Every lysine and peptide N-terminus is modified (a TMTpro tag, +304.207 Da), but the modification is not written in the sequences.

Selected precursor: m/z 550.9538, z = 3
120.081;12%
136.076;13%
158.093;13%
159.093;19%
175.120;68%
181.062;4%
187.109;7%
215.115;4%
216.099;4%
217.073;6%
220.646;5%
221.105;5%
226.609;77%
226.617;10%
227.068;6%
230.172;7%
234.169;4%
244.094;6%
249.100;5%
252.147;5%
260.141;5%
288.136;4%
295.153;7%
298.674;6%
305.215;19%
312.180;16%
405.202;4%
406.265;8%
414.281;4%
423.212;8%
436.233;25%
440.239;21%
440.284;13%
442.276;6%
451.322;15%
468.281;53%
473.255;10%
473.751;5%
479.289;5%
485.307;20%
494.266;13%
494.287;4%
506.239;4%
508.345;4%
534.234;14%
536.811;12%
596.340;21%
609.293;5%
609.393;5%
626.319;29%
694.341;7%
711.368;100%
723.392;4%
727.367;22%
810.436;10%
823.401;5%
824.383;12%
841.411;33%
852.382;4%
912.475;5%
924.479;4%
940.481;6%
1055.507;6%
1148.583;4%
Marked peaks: 136.076 Y immonium, 158.093 y_1-17, 159.093 W immonium, 175.120 y_1, 216.099 internal NT, 244.094 internal QD, 260.141 internal TW-28, 288.136 internal TW, 295.153 y_2-17, 305.215 tag ion, 312.180 y_2, 423.212 y_3-17, 440.239 y_3, 440.284 a_1, 468.281 b_1, 596.340 b_2, 609.293 y_4-17, 626.319 y_4, 694.341 b_3-17, 711.368 b_3, 727.367 y_5, 810.436 b_4, 823.401 y_6-18, 824.383 y_6-17, 841.411 y_6, 924.479 b_5, 940.481 y_7, 1055.507 y_8
Sequence: YQDVNTWQHR
Match probability: 0.99
Chemical formula: C67[13C]7H108N20[15N]2O21; Monoisotopic mass: 1649.8235 Da; Intensity explained: 61%; Bond coverage: 9 of 9; From protein: Protein O-mannose kinase (Pomk, Q3TUA9); Precursor neutral mass: 1649.840 Da

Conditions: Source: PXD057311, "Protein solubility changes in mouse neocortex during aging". The sample is from Mus musculus. Recorded for this sample: run type: fraction series; material: neocortex; fraction: basic pH fraction 64. Digestion enzyme: trypsin. Peptides were fragmented with HCD and the spectra were recorded on Orbitrap Exploris 480.